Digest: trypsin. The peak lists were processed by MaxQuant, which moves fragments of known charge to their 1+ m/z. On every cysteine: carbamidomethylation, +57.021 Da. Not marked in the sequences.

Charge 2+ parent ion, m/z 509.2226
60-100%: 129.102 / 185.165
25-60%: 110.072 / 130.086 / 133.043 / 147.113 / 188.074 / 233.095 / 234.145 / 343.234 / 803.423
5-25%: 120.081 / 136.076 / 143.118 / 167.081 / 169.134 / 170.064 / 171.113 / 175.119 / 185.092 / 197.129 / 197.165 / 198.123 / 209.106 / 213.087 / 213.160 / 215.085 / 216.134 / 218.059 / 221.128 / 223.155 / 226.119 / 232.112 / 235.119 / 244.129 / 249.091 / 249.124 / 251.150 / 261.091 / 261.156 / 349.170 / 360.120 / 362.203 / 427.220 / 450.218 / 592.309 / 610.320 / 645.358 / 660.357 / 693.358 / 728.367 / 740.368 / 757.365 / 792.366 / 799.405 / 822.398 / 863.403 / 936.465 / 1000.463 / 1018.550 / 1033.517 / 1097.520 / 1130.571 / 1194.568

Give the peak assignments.
147.113	y1 +K
261.156	y2 +N
362.203	y3 +T
610.320	y5 +TF
261.091	b2 +ME
129.102	y1-H2O
130.086	y1-NH3
244.129	y2-NH3
592.309	y5-H2O
693.358	y6-CH4SO
822.398	y7-CH4SO
233.095	a2
120.081	F immonium

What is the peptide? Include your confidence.
MEM[Oxidation]TFTNK
Probability correct: 0.99

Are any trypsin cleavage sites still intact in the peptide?
None present.

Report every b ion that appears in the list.
b2.